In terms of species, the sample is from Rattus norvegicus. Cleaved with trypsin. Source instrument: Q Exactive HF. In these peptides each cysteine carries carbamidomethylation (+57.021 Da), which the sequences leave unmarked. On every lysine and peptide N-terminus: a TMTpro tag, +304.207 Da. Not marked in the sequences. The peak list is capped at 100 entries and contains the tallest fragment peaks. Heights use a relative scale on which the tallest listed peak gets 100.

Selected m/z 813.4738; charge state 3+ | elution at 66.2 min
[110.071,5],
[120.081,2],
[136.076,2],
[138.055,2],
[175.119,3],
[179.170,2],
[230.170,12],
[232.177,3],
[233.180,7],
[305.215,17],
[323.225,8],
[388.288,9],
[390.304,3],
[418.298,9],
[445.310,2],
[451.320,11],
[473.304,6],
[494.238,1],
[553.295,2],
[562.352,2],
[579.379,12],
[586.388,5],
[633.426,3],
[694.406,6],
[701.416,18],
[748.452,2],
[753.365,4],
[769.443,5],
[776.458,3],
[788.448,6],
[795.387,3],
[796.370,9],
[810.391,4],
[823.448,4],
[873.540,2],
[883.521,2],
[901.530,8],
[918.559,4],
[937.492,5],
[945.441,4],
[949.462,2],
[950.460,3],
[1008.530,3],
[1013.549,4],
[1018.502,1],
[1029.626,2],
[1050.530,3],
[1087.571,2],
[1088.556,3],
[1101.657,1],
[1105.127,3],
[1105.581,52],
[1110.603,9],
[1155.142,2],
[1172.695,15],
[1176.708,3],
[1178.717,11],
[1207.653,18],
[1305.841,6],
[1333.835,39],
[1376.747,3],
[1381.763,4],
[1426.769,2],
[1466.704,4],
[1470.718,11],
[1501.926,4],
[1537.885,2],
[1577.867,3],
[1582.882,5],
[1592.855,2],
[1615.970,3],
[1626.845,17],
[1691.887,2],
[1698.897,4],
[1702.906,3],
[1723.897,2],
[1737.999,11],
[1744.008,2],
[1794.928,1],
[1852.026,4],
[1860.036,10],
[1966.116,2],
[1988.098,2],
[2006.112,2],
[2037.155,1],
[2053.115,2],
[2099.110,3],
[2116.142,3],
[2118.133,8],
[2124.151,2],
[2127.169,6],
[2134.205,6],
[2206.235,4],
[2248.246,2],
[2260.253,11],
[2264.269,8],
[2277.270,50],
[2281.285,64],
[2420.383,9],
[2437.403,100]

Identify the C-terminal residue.
Residue: lysine (K).

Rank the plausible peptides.
PALDSLKPANEDQK [secure]

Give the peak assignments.
- 305.22: cleaved tag
- 445.31: a2
- 451.32: y1
- 473.30: b2
- 553.30: y7^2
- 562.35: y2-NH3
- 579.38: y2
- 586.39: b3
- 633.43: internal SLK
- 694.41: y3
- 701.42: b4
- 748.45: internal DSLK
- 769.44: y8^2
- 788.45: b5
- 823.45: y4
- 873.54: a6
- 883.52: b6-H2O
- 901.53: b6
- 937.49: y5
- 1008.53: y6
- 1087.57: y7-H2O
- 1088.56: y7-NH3
- 1105.58: y7
- 1305.84: a7
- 1333.84: b7
- 1501.93: b9
- 1537.89: y8
- 1615.97: b10
- 1738.00: y10
- 1860.04: b12
- 1966.12: y12
- 1988.10: b13
- 2037.16: y13